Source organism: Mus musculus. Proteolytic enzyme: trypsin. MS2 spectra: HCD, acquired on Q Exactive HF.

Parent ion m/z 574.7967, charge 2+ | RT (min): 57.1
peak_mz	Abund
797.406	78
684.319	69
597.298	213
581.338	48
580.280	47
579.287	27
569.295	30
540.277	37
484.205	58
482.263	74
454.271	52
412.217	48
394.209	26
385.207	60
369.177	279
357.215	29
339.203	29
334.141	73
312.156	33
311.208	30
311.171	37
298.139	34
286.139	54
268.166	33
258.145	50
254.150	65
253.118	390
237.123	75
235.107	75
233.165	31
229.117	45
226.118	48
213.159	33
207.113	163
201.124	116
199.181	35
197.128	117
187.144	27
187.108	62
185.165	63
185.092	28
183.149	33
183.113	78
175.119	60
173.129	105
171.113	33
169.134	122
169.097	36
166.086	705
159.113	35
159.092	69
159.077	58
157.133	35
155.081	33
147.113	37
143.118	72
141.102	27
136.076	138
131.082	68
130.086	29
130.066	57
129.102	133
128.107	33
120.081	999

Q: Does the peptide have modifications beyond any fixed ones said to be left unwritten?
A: No.

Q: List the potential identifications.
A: VTDPVGDIVSF
Confidence: 99%

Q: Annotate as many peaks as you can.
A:
mz,ion
120.081,immonium F
166.086,y1
253.118,y2
369.177,int(DPVG)
169.134,int(PV-CO)
197.128,int(PV)
201.124,b2
173.129,a2
797.406,b8
183.113,b2-H2O
235.107,y2-H2O
482.263,int(PVGDI)
684.319,b7
254.150,int(PVG)
185.165,int(IV-CO)
187.108,int(VS)
385.207,int(VGDI)
286.139,int(GDI)
229.117,int(DI)
169.097,int(VS-H2O)
159.113,int(VS-CO)
298.139,b3-H2O
213.159,int(IV)
312.156,int(DPV)
569.295,b6

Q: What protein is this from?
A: FAS-associated factor 2 (Faf2, Q3TDN2), residues 129 to 139.

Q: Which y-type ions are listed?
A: y1 and y2.